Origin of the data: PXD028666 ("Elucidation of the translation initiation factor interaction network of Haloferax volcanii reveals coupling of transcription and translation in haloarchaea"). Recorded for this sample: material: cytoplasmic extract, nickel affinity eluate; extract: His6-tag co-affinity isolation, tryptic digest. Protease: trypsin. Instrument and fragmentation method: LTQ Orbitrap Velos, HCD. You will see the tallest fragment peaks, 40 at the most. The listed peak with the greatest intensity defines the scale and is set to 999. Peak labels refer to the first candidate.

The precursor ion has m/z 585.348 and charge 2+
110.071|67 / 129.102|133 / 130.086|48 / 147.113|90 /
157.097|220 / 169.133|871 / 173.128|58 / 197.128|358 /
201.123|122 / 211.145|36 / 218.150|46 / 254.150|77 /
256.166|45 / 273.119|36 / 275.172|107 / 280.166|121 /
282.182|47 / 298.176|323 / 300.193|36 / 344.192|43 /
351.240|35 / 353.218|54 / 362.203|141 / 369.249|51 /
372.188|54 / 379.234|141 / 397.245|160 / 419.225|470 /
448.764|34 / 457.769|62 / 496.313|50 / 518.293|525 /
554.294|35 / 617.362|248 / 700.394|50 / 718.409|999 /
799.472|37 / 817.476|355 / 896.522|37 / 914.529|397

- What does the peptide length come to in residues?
  13 residues.

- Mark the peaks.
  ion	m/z
a2	129.102
y1-NH3	130.086
y1	147.113
b2	157.097
internal VP-CO	169.133
internal VP	197.128
y2-NH3	201.123
y2	218.150
internal GVP	254.150
b3	256.166
internal GSGA	273.119
y3	275.172
internal PVT-H2O	280.166
internal VTV-H2O	282.182
internal PVT	298.176
internal VTV	300.193
y4-H2O	344.192
b4	353.218
y4	362.203
internal VPVT	397.245
y5	419.225
y10-H2O++	448.764
y10++	457.769
internal PVTVV	496.313
y6	518.293
y7	617.362
y8-H2O	700.394
y8	718.409
y9-H2O	799.472
y9	817.476
y10-H2O	896.522
y10	914.529

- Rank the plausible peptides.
  VGVPVTVVGSGAK
Estimated confidence: near certain, 99%

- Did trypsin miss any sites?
  There are none.

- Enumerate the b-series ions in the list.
  b2, b3 and b4.